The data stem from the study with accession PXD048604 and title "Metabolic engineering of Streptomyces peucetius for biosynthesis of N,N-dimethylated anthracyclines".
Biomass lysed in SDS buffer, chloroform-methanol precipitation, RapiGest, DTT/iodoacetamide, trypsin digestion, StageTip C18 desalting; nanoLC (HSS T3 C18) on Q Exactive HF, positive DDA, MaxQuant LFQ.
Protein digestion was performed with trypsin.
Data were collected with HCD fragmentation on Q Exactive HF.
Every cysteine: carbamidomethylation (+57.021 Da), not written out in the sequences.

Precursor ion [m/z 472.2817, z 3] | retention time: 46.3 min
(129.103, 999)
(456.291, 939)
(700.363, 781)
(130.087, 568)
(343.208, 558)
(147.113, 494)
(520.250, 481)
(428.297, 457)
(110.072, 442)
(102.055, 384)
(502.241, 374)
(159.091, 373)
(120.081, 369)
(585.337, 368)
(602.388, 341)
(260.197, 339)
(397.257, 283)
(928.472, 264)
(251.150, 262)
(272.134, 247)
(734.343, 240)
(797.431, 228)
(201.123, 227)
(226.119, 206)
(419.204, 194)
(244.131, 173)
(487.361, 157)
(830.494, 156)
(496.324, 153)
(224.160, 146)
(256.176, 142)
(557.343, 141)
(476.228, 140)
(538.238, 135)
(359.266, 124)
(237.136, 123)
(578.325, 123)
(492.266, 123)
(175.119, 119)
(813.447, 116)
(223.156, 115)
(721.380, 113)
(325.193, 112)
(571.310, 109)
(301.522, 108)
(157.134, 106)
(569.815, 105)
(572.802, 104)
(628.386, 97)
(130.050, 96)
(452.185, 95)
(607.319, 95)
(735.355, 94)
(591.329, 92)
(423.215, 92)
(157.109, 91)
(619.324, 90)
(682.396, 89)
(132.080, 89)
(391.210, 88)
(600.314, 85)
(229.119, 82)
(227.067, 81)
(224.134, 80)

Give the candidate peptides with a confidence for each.
RVSLEDLDKVLK
Posterior probability: 0.99
Competing matches: none

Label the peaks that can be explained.
y1-H2O (129.103); b4 (456.291); b6 (700.363); y1-NH3 (130.087); b3 (343.208); y1 (147.113); a4 (428.297); E immonium (102.055); b2-NH3^2 (120.081); b5 (585.337); y5 (602.388); y2 (260.197); b8 (928.472); internal SL (201.123); internal DK (244.131); y4 (487.361); y7 (830.494); b2 (256.176); a5 (557.343); y3 (359.266); b10^2 (578.325); b7 (813.447); b3-H2O (325.193); b10-NH3^2 (569.815); internal DL (229.119)

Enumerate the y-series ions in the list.
y1, y2, y3, y4, y5 and y7.

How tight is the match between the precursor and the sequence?
The theoretical m/z is 472.2803, which gives an error of +2.9 ppm.

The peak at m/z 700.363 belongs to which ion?
Identity of m/z 700.363: b6 - the first 6 residues (RVSLED), charge 1+.

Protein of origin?
Translation initiation factor IF-2 (infB, A0ABY6IDD9), residues 806 to 817.